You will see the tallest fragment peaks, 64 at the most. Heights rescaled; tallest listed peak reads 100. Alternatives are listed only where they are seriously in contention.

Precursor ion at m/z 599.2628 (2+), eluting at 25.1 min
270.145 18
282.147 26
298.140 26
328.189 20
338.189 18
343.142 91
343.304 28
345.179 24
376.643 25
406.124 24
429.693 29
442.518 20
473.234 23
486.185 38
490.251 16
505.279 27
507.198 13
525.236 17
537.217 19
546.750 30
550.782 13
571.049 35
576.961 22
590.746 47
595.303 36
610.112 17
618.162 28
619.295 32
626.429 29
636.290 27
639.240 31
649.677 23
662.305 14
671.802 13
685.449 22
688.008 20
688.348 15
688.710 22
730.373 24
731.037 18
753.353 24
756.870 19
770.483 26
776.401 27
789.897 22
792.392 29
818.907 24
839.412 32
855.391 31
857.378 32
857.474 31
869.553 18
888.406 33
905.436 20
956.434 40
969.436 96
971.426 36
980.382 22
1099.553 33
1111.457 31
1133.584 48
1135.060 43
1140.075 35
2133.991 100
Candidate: unknown

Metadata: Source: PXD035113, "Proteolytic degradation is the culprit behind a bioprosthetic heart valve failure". The sample is from Homo sapiens. Proteolysis: trypsin. Recorded on maXis.